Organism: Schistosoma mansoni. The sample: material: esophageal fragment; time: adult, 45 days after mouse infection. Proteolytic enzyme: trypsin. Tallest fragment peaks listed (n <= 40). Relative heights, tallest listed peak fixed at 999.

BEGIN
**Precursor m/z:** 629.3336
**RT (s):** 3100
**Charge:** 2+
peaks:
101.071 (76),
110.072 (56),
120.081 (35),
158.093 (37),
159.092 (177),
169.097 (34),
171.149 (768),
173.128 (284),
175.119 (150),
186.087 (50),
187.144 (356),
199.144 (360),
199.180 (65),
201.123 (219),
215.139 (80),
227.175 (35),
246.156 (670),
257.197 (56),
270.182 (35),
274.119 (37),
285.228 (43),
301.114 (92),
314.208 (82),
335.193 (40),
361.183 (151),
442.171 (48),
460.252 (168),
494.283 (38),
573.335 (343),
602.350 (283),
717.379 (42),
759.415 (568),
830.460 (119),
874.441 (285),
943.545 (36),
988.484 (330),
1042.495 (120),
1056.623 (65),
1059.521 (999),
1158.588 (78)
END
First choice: VVANDWLVDAR
Match confidence: 0.99
Chemical formula: C56H88N16O17 | Calculated mass: 1256.6513 Da | Precursor mass error: +1.0 ppm | Backbone bonds with an ion: 10 of 10 | Organism: Schistosoma mansoni | Residues the ladder does not order: none
Fragment matches:
- y1, 175.12
- y2, 246.16
- y3, 361.18
- y4, 460.25
- y5, 573.34
- y6, 759.42
- y7, 874.44
- y8, 988.48
- y9, 1059.52
- y10, 1158.59
- b2, 199.14
- b3, 270.18
- y1-NH3, 158.09
- y9-NH3, 1042.50
- a2, 171.15
- int. AN, 186.09
- int. AND, 301.11
- imm W, 159.09
Apparently also in the isolation window: TVLIIDPAVSTK/2 at m/z 628.88, with b2 201.12, b3 314.21, y3 335.19, y6 602.35, y7 717.38, y8 830.46, y9 943.55, y10 1056.62